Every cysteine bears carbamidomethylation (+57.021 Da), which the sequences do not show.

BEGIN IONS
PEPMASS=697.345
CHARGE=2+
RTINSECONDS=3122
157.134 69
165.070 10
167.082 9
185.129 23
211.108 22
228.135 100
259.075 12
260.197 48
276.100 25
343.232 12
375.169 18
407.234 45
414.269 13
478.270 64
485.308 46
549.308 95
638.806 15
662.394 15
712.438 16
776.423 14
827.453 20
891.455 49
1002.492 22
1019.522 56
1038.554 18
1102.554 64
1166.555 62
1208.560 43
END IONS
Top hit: VQM[Oxidation]QDNIAAM[Oxidation]LK
How sure: confident
Monoisotopic mass: 1392.6741 Da | Share of listed intensity explained: 87% | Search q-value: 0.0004
Marked peaks: 260.197 (y2+), 407.234 (y3+), 478.270 (y4+), 549.308 (y5+), 662.394 (y6+), 891.455 (y8+), 1019.522 (y9+), 1166.555 (y10+), 228.135 (b2+), 375.169 (b3+), 343.232 (y3-CH4SO+), 414.269 (y4-CH4SO+), 485.308 (y5-CH4SO+), 712.438 (y7-CH4SO+), 1002.492 (y9-NH3+), 1102.554 (y10-CH4SO+), 638.806 (y11-H2O++), 211.108 (b2-NH3+), 157.134 (internal-IA-CO), 185.129 (internal-IA), 276.100 (internal-QM[Oxidation])

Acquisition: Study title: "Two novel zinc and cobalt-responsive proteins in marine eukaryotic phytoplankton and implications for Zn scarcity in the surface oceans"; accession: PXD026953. Sample conditions: organism: Thalassiosira pseudonana; strain: CCMP1335; material: whole cells; treatment: cobalt added (no zinc); time: log phase; medium: EDTA-buffered trace metal seawater medium. Digested with trypsin. MS instrument: Q Exactive.